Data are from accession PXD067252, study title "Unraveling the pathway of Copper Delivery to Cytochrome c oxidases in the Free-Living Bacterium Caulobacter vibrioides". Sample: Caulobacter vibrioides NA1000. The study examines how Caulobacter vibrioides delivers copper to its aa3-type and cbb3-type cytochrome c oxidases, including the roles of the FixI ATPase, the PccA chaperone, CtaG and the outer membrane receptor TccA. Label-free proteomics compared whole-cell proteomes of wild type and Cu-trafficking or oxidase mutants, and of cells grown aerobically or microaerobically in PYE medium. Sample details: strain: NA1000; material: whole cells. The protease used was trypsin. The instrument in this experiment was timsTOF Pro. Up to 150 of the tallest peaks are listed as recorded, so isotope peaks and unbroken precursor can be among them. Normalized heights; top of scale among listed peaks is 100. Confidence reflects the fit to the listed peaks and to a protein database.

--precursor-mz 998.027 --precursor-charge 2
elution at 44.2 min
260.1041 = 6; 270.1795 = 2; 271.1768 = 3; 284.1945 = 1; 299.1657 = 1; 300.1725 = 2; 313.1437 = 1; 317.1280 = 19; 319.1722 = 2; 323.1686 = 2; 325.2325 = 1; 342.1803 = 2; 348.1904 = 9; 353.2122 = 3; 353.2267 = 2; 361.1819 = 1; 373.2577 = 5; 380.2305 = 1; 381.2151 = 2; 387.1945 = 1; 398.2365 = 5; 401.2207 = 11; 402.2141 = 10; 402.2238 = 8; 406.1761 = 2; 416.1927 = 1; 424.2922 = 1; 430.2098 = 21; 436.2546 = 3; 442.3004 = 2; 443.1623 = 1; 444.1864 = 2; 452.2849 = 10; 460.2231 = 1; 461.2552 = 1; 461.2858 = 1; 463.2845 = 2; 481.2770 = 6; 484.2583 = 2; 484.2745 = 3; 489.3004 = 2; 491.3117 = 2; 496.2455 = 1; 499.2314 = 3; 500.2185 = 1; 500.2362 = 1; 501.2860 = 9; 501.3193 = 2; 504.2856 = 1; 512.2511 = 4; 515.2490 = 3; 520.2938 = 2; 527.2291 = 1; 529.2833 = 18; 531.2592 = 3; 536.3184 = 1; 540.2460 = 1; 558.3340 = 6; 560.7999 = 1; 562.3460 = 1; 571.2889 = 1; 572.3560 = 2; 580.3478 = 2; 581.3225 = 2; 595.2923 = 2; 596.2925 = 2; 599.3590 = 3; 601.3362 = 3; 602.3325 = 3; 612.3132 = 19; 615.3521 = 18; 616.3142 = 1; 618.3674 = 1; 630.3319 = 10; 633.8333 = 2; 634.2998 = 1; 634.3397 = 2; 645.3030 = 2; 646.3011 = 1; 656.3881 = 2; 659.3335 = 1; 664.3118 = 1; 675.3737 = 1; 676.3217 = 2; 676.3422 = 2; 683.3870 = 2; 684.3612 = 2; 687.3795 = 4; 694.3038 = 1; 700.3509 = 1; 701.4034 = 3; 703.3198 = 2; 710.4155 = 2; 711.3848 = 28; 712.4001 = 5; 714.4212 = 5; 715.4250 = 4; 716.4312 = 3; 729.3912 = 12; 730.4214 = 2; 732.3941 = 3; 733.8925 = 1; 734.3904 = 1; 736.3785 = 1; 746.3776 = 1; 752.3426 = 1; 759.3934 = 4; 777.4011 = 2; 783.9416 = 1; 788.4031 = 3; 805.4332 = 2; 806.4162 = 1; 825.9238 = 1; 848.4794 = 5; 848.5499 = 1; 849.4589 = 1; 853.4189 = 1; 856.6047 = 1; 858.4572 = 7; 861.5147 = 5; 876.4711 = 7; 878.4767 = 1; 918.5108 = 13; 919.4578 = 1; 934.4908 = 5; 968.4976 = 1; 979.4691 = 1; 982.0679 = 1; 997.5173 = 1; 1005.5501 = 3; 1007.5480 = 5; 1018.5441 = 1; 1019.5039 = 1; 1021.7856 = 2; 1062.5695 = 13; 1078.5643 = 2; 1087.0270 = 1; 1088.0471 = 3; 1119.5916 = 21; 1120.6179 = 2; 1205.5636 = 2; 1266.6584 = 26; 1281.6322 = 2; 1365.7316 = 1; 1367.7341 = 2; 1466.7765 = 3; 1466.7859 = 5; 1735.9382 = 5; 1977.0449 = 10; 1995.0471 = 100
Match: MQGLVTVFGGSGFVGGQVVR [99%]
Chemical formula: C89H143N25O25S
Calculated monoisotopic mass: 1994.0408 Da
Matched intensity: 63%
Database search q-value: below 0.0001
Source protein: NADH-ubiquinone oxidoreductase subunit (CCNA_03718, A0A0H3CCA7)
Organism: Caulobacter vibrioides
Precursor neutral mass: 1994.039 Da
Identified fragments: y3 (373.2577); y4 (501.3193); y5 (558.3340); y6 (615.3521); y7 (714.4212); y9 (918.5108); y10 (1005.5501); y11 (1062.5695); y12 (1119.5916); y13 (1266.6584); y13^2 (633.8333); y14 (1365.7316); y15 (1466.7765); y15^2 (733.8925); y18 (1735.9382); b2 (260.1041); b3 (317.1280); b4 (430.2098); b5 (529.2833); b6 (630.3319); b7 (729.3912); b8 (876.4711); b13 (1281.6322); b5-NH3 (512.2511); b6-H2O (612.3132); b7-H2O (711.3848); b8-H2O (858.4572); a4 (402.2141); a5 (501.2860); a6 (602.3325); a7 (701.4034); p (1995.0471); internal GLV (270.1795); internal VGGQ (342.1803); internal TVF (348.1904); y13^2 iso1 (634.3397); y7 iso1 (715.4250); y7 iso2 (716.4312); y15^2 iso1 (734.3904)